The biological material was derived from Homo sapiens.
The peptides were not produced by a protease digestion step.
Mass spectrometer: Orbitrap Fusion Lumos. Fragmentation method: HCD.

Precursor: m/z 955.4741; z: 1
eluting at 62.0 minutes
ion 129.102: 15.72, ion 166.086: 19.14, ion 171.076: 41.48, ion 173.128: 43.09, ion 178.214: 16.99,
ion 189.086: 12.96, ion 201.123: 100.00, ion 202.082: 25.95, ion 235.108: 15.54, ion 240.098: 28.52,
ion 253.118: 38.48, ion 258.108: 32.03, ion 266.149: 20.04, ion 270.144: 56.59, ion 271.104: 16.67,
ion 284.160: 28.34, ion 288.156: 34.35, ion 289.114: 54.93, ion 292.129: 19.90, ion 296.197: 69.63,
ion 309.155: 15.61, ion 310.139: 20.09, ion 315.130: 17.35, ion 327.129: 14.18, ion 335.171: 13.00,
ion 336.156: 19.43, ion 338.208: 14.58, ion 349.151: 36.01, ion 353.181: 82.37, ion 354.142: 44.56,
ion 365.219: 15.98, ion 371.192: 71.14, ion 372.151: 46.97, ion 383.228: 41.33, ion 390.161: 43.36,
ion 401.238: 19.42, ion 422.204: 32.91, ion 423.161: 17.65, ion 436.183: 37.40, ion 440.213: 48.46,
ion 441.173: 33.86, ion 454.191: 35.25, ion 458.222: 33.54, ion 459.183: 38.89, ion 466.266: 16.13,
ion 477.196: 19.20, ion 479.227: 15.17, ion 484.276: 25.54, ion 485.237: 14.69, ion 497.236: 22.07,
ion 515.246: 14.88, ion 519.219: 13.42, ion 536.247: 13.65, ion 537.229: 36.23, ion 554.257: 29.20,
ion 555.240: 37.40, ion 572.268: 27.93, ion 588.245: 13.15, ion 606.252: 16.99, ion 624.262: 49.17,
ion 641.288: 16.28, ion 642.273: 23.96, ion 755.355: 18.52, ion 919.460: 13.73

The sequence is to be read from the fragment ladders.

At charge 1+, a precursor m/z of 955.4741 gives a neutral mass of 954.467 Da.

The y ions, taken from the C-terminus, build up from water plus a proton (19.018):
y1 166.086: +147.068 = F
y2 253.118: +87.032 = S
y3 310.139: +57.021 = G
y5 454.191: +144.052 = perhaps G + S (order unknown)
y6 555.240: +101.049 = T
y7 642.273: +87.033 = S
y8 755.355: +113.082 = L/I
Subtracting the last y ion from MH+: 200.12 = perhaps L/I + S, or T + V (order unknown)

Start at 1.007 (a proton) and follow the b series from the N-terminus:
b2 201.123: +200.116 = perhaps L/I + S, or T + V (order unknown)
b4 401.238: +200.115 = perhaps L/I + S, or T + V (order unknown)

Combined: <200.116>LST<144.052>GSF. These steps give only the mass of each gap. Any L could be I.

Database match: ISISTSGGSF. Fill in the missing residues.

IS weighs 200.116, for the gap of 200.116.
SG weighs 144.053, for the gap of 144.052.
Total: 954.466 Da calculated, 954.467 Da from the precursor.

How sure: firm, 99%
Interpreted peaks: y1 = 166.09, a2 = 173.13, b2 = 201.12, int(SGG) = 202.08, y2-H2O = 235.11, y2 = 253.12, int(SIS-H2O) = 270.14, int(SIS) = 288.16, int(SGGS) = 289.11, y3-H2O = 292.13, y3 = 310.14, y4-H2O = 349.15, b4 = 401.24, y5-H2O = 436.18, y5 = 454.19, b5-H2O = 484.28, y6-H2O = 537.23, y6 = 555.24, y7-H2O = 624.26, y7 = 642.27, y8 = 755.36